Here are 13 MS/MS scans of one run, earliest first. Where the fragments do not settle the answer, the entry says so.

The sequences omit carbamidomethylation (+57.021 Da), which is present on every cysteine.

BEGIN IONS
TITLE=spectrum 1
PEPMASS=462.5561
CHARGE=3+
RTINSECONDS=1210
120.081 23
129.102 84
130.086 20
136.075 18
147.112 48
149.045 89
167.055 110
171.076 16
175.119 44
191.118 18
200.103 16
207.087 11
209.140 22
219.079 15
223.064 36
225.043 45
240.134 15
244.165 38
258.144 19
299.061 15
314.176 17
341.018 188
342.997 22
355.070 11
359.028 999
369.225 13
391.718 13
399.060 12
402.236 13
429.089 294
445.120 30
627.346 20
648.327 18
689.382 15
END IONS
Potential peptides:
- KENEEEPQSAPK [90%]
Mods: none
Calculated mass: 1384.6470 Da
Intensity explained: 12%
From protein: Transcription elongation factor A protein-like 1 (TCEAL1, Q15170)
Residues: 6-17
Organism: Homo sapiens
Fragment assignments:
y1-H2O: 129.10
y1-NH3: 130.09
y1: 147.11
b2-H2O: 240.13
y2: 244.17
b2: 258.14
y6²⁺: 314.18
y4: 402.24
y6: 627.35

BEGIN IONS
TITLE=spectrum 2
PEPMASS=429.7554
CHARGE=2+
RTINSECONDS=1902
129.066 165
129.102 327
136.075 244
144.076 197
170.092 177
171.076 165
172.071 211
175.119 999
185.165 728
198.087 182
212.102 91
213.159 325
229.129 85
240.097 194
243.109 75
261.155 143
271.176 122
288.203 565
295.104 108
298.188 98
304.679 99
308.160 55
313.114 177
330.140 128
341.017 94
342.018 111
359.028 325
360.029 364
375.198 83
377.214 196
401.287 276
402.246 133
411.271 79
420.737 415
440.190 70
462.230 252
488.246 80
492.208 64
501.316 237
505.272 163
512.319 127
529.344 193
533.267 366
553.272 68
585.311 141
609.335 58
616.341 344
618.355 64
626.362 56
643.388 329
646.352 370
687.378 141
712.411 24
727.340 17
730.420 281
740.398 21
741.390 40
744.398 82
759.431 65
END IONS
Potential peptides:
- VLIASNNK [99%]
Mods: none
Calculated mass: 857.4971 Da
Intensity explained: 23%
Fragment assignments:
y1-H2O: 129.10
a2: 185.17
b2: 213.16
y2: 261.16
y3: 375.20
y4: 462.23
y5: 533.27
y6: 646.35
y7: 759.43
Likely also present: QSNQILR/2 at m/z 429.74, with y1 175.12, y2 288.20, b3 330.14, y3 401.29, y4 529.34, y5 643.39, y6 730.42

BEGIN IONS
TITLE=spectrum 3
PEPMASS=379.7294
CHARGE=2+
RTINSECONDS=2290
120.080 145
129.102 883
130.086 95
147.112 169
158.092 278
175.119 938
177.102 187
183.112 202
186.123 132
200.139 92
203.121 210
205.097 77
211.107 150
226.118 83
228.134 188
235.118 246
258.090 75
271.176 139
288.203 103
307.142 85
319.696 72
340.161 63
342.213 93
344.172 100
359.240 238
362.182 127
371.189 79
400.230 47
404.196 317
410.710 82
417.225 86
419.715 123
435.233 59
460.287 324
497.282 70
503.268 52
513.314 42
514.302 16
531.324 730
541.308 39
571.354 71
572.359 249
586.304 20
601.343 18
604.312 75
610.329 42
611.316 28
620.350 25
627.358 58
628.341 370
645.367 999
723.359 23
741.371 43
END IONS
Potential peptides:
- INATALR [99%]
Mods: none
Calculated mass: 757.4446 Da
Intensity explained: 51%
Fragment assignments:
y1-NH3: 158.09
y1: 175.12
a2: 200.14
b2-NH3: 211.11
b2: 228.13
a3: 271.18
y2: 288.20
y3-NH3: 342.21
y3: 359.24
y4: 460.29
y5-H2O: 513.31
y5-NH3: 514.30
y5: 531.32
y6-H2O: 627.36
y6-NH3: 628.34
y6: 645.37
Likely also present: IGKPHTVPCK/3 at m/z 379.55, with y1 147.11, y2 307.14, y3 404.20, y4 503.27, y5 604.31, y6 741.37

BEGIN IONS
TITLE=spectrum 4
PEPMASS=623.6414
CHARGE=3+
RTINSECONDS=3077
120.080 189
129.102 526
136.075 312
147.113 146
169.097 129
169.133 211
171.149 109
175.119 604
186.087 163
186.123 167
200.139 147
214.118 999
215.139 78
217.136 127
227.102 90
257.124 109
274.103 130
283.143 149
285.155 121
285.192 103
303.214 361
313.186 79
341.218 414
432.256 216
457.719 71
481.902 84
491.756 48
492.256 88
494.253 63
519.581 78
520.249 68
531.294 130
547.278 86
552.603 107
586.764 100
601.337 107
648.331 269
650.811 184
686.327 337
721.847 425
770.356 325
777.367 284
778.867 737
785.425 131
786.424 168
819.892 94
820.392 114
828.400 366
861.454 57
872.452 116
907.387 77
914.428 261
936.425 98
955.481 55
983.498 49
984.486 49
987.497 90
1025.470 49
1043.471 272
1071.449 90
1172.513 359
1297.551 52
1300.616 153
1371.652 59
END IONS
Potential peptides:
- GGVVNAAKEEHETDEKR [99%]
Mods: none
Calculated mass: 1867.9024 Da
Intensity explained: 65%
From protein: U2 snRNP-associated SURP motif-containing protein (U2SURP, O15042)
Residues: 138-154
Organism: Homo sapiens
Fragment assignments:
y1: 175.12
int NA: 186.09
a3: 186.12
int AK: 200.14
b3: 214.12
int NAA: 257.12
int VNA: 285.16
a4: 285.19
y2: 303.21
b4: 313.19
y3: 432.26
y7²⁺: 457.72
y4: 547.28
y14³⁺: 552.60
y9²⁺: 586.76
y5: 648.33
y10²⁺: 650.81
y11²⁺: 686.33
y12²⁺: 721.85
y13-NH3²⁺: 770.36
y6: 777.37
y13²⁺: 778.87
y14-NH3²⁺: 819.89
y14-NH3²⁺ isotope: 820.39
y14²⁺: 828.40
y7: 914.43
b10: 955.48
y8-H2O: 1025.47
y8: 1043.47
y9: 1172.51
y10: 1300.62
y11: 1371.65

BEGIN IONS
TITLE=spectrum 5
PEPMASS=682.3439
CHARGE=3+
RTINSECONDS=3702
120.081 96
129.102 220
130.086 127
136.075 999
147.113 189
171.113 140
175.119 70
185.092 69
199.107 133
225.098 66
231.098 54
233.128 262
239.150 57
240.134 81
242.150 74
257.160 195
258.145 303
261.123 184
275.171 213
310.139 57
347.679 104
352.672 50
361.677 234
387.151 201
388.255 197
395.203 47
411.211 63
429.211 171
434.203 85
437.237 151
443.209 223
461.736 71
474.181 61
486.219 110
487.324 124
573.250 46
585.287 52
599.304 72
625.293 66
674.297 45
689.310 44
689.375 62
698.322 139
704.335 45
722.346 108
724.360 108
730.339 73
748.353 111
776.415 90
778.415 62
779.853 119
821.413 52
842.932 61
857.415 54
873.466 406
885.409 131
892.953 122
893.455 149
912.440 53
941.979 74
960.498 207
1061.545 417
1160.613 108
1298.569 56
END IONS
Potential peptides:
- YPTEGISHVTSPSSDVIQK [98%]
Mods: none
Calculated mass: 2044.0113 Da
Intensity explained: 77%
From protein: Centrosomal protein of 85 kDa (CEP85, Q6P2H3)
Residues: 7-25
Organism: Homo sapiens
Fragment assignments:
y1-H2O: 129.10
y1-NH3: 130.09
immonium Y: 136.08
y1: 147.11
int GI: 171.11
int SP: 185.09
int PT: 199.11
int SH: 225.10
int TE: 231.10
a2: 233.13
int IQ: 242.15
y2-H2O: 257.16
y2-NH3: 258.15
b2: 261.12
y2: 275.17
int PSSD: 387.15
y3: 388.26
int GISH: 395.20
b8-H2O²⁺: 434.20
y8²⁺: 437.24
b8²⁺: 443.21
int PSSDV: 486.22
y4: 487.32
int PTEGIS: 585.29
int PSSDVI: 599.30
y6: 689.38
b14²⁺: 722.35
b7-H2O: 730.34
b7: 748.35
y7: 776.42
b15²⁺: 779.85
a8: 857.42
y8: 873.47
b8: 885.41
y17²⁺: 892.95
y17²⁺ isotope: 893.46
y9: 960.50
y10: 1061.55
y11: 1160.61

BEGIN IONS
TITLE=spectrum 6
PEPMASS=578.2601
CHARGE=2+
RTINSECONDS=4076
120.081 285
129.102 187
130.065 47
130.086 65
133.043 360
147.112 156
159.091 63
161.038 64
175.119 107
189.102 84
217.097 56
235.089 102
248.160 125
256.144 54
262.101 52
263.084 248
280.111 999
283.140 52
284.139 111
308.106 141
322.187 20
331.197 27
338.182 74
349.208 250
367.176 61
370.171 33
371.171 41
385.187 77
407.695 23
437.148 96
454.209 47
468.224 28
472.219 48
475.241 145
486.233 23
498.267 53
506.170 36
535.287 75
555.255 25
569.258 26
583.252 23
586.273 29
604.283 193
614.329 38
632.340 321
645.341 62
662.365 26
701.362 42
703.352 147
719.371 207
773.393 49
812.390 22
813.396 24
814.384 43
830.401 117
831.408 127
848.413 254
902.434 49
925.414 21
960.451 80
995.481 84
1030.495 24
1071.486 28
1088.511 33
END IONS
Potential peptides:
- CFESPWTTK [99%]
Mods: only the fixed ones
Calculated mass: 1154.5066 Da
Intensity explained: 66%
Fragment assignments:
immonium F: 120.08
y1-H2O: 129.10
y1-NH3: 130.09
a1: 133.04
y1: 147.11
immonium W: 159.09
y2: 248.16
int PW-CO: 256.14
a2: 280.11
int PW: 284.14
b2: 308.11
y3-H2O: 331.20
y3: 349.21
int PWT-H2O: 367.18
int SPW: 371.17
int PWT: 385.19
b3: 437.15
int SPWT: 472.22
int PWTT: 486.23
b4-H2O: 506.17
y4: 535.29
parent-H2O²⁺: 569.26
y5-H2O: 614.33
y5: 632.34
y6-H2O: 701.36
y6: 719.37
y7-H2O: 830.40
y7: 848.41
y8: 995.48
Likely also present: KPGQSFQEQVEHYR/3 at m/z 578.28, with y1 175.12, y2 338.18, y3 475.24, b5 498.27, y4 604.28, y5 703.35, b7 773.39, y6 831.41, b8 902.43, y7 960.45, b9 1030.50, y8 1088.51

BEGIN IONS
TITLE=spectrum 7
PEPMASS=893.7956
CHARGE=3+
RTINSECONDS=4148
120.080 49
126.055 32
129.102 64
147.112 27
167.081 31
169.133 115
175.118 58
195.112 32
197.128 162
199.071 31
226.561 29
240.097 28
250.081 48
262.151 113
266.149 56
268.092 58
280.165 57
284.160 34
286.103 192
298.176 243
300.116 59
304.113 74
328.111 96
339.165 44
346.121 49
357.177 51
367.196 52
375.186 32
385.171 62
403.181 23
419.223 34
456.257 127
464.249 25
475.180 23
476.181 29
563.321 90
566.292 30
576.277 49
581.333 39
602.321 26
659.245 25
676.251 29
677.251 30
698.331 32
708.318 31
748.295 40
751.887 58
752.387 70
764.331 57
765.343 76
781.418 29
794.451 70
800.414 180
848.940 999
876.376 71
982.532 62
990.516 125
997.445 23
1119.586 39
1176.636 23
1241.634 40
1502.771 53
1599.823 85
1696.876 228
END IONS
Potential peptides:
- ESSVPVTPSVPPPASQHSTPAGLPPSR [90%]
Mods: none
Calculated mass: 2678.3664 Da
Intensity explained: 69%
From protein: Fas-binding factor 1 (FBF1, Q8TES7)
Residues: 367-393
Organism: Homo sapiens
Fragment assignments:
int VP-CO: 169.13
y1: 175.12
int PP: 195.11
int VP: 197.13
b2-H2O: 199.07
y2: 262.15
int PPA: 266.15
int PVT-H2O: 280.17
int SVP: 284.16
b3-H2O: 286.10
int PVT: 298.18
b3: 304.11
int STPA: 357.18
a4: 375.19
b4-H2O: 385.17
b4: 403.18
y4: 456.26
y15²⁺: 751.89
y15²⁺ isotope: 752.39
y8: 794.45
y16²⁺: 800.41
y17²⁺: 848.94
y10: 982.53
y20²⁺: 990.52
y11: 1119.59
y15: 1502.77
y16: 1599.82
y17: 1696.88

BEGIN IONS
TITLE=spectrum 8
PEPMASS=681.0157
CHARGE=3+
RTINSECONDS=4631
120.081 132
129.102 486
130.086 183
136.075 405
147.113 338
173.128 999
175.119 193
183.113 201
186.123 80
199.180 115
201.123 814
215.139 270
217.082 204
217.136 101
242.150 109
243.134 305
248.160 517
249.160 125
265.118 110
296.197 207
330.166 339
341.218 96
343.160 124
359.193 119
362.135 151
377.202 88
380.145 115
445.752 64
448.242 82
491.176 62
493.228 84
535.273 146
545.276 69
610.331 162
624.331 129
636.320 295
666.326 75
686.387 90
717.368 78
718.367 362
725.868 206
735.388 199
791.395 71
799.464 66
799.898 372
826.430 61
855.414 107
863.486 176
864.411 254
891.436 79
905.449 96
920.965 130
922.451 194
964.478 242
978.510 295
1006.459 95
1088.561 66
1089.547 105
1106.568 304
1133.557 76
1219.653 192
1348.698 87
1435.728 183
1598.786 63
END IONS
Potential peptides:
- ISLEYSELQDKVTSAETK [99%]
Mods: none
Calculated mass: 2040.0263 Da
Intensity explained: 78%
From protein: E3 ubiquitin-protein ligase BRE1B (RNF40, O75150)
Residues: 254-271
Organism: Homo sapiens
Fragment assignments:
y1-H2O: 129.10
y1-NH3: 130.09
immonium Y: 136.08
y1: 147.11
a2: 173.13
b2-H2O: 183.11
b2: 201.12
int LE-CO: 215.14
int SE: 217.08
int LQ: 242.15
int LE: 243.13
y2: 248.16
b3-H2O: 296.20
int SLE: 330.17
y3-H2O: 359.19
int EYS-H2O: 362.14
y3: 377.20
int EYS: 380.15
y4: 448.24
int SLEY: 493.23
y5: 535.27
y10-NH3²⁺: 545.28
y11²⁺: 610.33
y6: 636.32
y13²⁺: 718.37
y7: 735.39
y14²⁺: 799.90
y15-H2O²⁺: 855.41
y8: 863.49
y16²⁺: 920.97
y17²⁺: 964.48
y9: 978.51
y10-H2O: 1088.56
y10-NH3: 1089.55
y10: 1106.57
y11: 1219.65
y12: 1348.70
y13: 1435.73
y14: 1598.79

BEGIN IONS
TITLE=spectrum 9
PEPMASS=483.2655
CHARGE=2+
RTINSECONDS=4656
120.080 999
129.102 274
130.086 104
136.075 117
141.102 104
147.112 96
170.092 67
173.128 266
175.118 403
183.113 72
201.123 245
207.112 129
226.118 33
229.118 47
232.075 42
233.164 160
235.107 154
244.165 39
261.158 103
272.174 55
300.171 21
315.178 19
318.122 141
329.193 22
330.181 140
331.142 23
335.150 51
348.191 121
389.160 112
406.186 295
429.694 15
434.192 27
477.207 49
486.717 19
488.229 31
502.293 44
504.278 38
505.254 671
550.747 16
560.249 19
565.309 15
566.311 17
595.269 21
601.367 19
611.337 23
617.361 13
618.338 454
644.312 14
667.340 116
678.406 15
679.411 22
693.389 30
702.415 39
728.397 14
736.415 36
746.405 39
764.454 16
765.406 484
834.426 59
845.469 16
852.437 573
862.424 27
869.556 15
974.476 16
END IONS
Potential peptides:
- ISFLVACR [99%]
Mods: only the fixed ones
Calculated mass: 964.5164 Da
Intensity explained: 77%
Fragment assignments:
immonium F: 120.08
a2: 173.13
y1: 175.12
b2-H2O: 183.11
b2: 201.12
int SF-CO: 207.11
int AC: 232.08
int FL-CO: 233.16
int SF: 235.11
int FL: 261.16
y2-NH3: 318.12
b3-H2O: 330.18
int VAC: 331.14
y2: 335.15
b3: 348.19
y3-NH3: 389.16
y3: 406.19
y4-NH3: 488.23
y4: 505.25
y5: 618.34
y6: 765.41
y7-H2O: 834.43
y7: 852.44

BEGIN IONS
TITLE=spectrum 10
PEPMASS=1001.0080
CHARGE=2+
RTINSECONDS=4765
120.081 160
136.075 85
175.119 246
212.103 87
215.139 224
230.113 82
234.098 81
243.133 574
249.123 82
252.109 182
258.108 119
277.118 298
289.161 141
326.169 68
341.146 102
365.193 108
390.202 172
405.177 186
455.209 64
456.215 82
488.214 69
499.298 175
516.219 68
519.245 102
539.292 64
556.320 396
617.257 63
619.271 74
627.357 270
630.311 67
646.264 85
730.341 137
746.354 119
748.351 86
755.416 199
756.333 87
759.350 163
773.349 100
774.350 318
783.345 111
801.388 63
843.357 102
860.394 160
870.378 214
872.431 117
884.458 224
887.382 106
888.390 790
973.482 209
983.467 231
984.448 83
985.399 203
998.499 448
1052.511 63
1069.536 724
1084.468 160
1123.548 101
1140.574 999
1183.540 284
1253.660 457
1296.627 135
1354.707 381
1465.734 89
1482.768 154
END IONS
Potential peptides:
- IEFEQTLAANEQAGPINR [99%]
Mods: none
Calculated mass: 1999.9963 Da
Intensity explained: 60%
Fragment assignments:
immonium F: 120.08
y1: 175.12
int QT-H2O: 212.10
a2: 215.14
int QT: 230.11
b2: 243.13
int EF-CO: 249.12
int EQ: 258.11
int EF: 277.12
y2: 289.16
b3: 390.20
int FEQ: 405.18
y4: 499.30
b4: 519.25
y5-NH3: 539.29
y5: 556.32
y6: 627.36
b6-H2O: 730.34
b6: 748.35
y7: 755.42
y8: 884.46
y9: 998.50
y10-NH3: 1052.51
y10: 1069.54
y11-NH3: 1123.55
y11: 1140.57
y12: 1253.66
y13: 1354.71
y14-NH3: 1465.73
y14: 1482.77

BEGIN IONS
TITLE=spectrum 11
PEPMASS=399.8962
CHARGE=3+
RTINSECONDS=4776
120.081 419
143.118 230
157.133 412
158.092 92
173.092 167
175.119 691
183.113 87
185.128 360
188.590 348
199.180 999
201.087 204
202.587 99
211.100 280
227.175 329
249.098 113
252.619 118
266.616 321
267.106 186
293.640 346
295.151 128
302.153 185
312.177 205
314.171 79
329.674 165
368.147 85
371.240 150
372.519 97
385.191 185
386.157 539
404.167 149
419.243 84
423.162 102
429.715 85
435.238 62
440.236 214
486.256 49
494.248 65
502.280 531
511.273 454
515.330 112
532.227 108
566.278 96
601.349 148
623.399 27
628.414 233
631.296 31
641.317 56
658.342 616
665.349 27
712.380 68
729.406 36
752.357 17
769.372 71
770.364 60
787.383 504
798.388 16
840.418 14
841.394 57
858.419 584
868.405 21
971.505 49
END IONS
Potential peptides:
- LLLAEFAQHR [99%]
Mods: none
Calculated mass: 1196.6666 Da
Intensity explained: 59%
Fragment assignments:
immonium F: 120.08
int LA-CO: 157.13
y1-NH3: 158.09
int AE-CO: 173.09
y1: 175.12
int LA: 185.13
a2: 199.18
int AE: 201.09
b2: 227.18
y2-NH3: 295.15
y2: 312.18
int LAE: 314.17
y5²⁺: 329.67
y6-H2O²⁺: 385.19
y7²⁺: 429.72
y3: 440.24
y8²⁺: 486.26
y4-NH3: 494.25
y4: 511.27
y5-NH3: 641.32
y5: 658.34
y6-H2O: 769.37
y6-NH3: 770.36
y6: 787.38
y7-H2O: 840.42
y7-NH3: 841.39
y7: 858.42
y8: 971.51
Likely also present: HEHQVM[Oxidation]LMR/3 at m/z 399.53, with b2 267.11, b3 404.17, y3 419.24, b4 532.23, y4 566.28, b5 631.30, y5 665.35

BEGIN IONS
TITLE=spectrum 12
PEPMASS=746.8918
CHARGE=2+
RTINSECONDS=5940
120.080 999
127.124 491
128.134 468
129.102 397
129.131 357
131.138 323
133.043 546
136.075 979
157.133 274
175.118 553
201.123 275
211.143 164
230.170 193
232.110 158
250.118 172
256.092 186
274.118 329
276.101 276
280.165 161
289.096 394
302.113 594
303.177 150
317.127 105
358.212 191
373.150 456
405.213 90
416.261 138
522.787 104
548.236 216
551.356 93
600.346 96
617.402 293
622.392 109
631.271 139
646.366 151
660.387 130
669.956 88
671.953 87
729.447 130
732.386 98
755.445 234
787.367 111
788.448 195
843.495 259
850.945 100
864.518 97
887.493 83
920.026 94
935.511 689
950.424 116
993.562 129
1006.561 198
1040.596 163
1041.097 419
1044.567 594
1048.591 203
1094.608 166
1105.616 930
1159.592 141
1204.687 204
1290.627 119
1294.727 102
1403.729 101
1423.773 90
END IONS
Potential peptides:
- GACVGIFQMIIAGR [50%]
- GACVGIFQMILAGR [50%]
Fragment assignments, assuming the first:
immonium F: 120.08
immonium C(cam): 133.04
y1: 175.12
b3: 289.10
y3: 303.18
int CVG: 317.13
int MII: 358.21
y4: 416.26
y6: 660.39
y7: 788.45
y8: 935.51
y9: 1048.59
y10: 1105.62
y11: 1204.69

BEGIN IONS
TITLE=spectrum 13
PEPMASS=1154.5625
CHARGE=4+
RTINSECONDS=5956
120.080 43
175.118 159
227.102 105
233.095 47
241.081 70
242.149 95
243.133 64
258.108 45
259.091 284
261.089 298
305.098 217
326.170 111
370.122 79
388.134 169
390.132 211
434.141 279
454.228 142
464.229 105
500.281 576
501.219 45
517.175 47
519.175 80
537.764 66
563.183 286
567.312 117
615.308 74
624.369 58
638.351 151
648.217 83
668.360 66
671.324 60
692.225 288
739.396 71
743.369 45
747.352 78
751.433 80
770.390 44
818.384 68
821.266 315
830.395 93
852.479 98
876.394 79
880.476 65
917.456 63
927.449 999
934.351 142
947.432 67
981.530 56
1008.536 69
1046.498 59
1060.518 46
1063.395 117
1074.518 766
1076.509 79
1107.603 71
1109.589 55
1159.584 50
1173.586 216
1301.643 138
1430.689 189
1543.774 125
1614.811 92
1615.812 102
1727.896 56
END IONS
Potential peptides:
- [Acetyl]-MMEEEELEFVEELEAVLQLTPEVQLAIEQVFPSQDPLDR [99%]
Mods: acetylation on the N-terminus
Calculated mass: 4614.2285 Da
Intensity explained: 84%
From protein: Vacuolar protein sorting-associated protein 53 homolog (VPS53, Q5VIR6)
Residues: 1-39
Organism: Homo sapiens
Fragment assignments:
immonium F: 120.08
y1: 175.12
int PE: 227.10
int ME-CO: 233.10
int EE-H2O: 241.08
int LQ: 242.15
int EL: 243.13
int EQ: 258.11
int EE: 259.09
int ME: 261.09
b2: 305.10
int PEV: 326.17
int EEE-H2O: 370.12
int EEE: 388.13
int MEE: 390.13
b3: 434.14
int PEVQ: 454.23
y8²⁺: 464.23
y4: 500.28
int EEEL: 501.22
int EEEE: 517.18
int MEEE: 519.18
y9²⁺: 537.76
b4: 563.18
int PEVQL: 567.31
y5: 615.31
int PEVQLA: 638.35
b5: 692.23
y6: 743.37
b6: 821.27
y7: 830.40
y8: 927.45
b7: 934.35
b8: 1063.40
y9: 1074.52
y10: 1173.59
y11: 1301.64
y12: 1430.69
y13: 1543.77
y14: 1614.81
y14 isotope: 1615.81
y15: 1727.90

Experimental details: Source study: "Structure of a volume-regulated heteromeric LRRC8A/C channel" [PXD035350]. The study covers Homo sapiens and Mus musculus. Affinity-purified complexes digested with iST kit, heavy peptides spiked in; nanoUPLC C18 column, 60 min gradient, Orbitrap Exploris 480 in PRM mode and DDA. The enzyme used for digestion was trypsin. Which instrument? Orbitrap Exploris 480.